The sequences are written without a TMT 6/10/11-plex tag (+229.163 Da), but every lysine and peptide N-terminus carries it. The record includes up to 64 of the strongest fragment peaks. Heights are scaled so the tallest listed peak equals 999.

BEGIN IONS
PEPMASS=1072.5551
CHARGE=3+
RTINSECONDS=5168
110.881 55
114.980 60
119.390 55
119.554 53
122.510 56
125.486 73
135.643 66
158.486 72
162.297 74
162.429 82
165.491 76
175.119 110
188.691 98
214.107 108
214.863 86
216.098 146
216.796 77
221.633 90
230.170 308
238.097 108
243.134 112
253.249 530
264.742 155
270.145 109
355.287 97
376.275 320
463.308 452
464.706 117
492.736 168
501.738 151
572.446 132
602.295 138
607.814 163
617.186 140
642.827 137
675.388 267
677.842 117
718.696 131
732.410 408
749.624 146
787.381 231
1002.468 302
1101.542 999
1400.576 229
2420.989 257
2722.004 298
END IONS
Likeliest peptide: DQEGQSQVLSAALEIVEDENVGPDSK (very likely)
Modified residues: only the fixed ones
Calculated mass: 3214.6247 Da
Precursor error: +5.8 ppm
Intensity explained: 42%
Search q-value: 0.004
Protein match: Phospholipase A-2-activating protein (KIW84_074342, A0A9D4ZXX3)
Taxon: Pisum sativum
Neutral mass: 3214.643 Da
Residues whose order the peaks leave open: D1-E3, G4-Q5, S6-Q7, L9-V21, P23-D24
Peak identities:
- 230.17: intact tag
- 376.28: y1
- 463.31: y2
- 602.30: b3
- 675.39: y4
- 732.41: y5
- 787.38: b5
- 1002.47: b7
- 1101.54: b8

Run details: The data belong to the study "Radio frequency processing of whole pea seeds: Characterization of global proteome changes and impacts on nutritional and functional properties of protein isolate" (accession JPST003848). Organism(s): Lathyrus oleraceus subsp. oleraceus. The sample: material: seed protein isolate. Proteins were proteolysed with trypsin. The mass spectrometer used for acquisition was Q Exactive.